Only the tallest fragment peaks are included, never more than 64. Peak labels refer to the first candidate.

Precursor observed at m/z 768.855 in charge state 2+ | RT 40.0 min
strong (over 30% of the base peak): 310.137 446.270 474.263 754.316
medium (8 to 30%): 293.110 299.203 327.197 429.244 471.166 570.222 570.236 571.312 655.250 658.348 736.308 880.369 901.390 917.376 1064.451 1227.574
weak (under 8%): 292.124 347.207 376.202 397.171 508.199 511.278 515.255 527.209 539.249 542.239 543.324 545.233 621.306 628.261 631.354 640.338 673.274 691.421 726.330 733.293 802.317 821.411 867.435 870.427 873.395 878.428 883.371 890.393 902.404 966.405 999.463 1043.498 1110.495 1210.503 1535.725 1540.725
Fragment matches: [(292.124, "y2-H2O"), (293.110, "y2-NH3"), (299.203, "a4"), (310.137, "y2"), (327.197, "b4"), (446.270, "a5"), (471.166, "PDEE internal"), (474.263, "b5"), (543.324, "a6"), (570.236, "PDEEV internal"), (571.312, "b6"), (640.338, "b7-H2O"), (655.250, "PSPDEE internal"), (658.348, "b7"), (733.293, "PDEEVY internal"), (870.427, "b9"), (966.405, "y8"), (999.463, "b10"), (1110.495, "b11-H2O"), (1210.503, "y10"), (1227.574, "b12")]
Peptide matches: {"GLGVFPSPDEEVYQ": 0.99}
Mods: none | Calculated monoisotopic mass: 1535.7144 Da | Backbone bonds with an ion: 7 of 13 | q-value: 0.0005 | Source protein: Laccase BP76 (A0A0S3AND7) | Precursor neutral mass: 1535.695 Da | Peptide ends: one end was not made by the enzyme | Order taken from the database: G1-V4, P8-D9, E11-V12, Y13-Q14

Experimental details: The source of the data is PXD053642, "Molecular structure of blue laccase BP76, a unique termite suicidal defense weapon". Organism: Neocapritermes taracua. Recorded for this sample: material: purified blue laccase BP76 protein; extract: LysC and trypsin digest. Proteins were cut into peptides with trypsin. Source instrument: timsTOF SCP.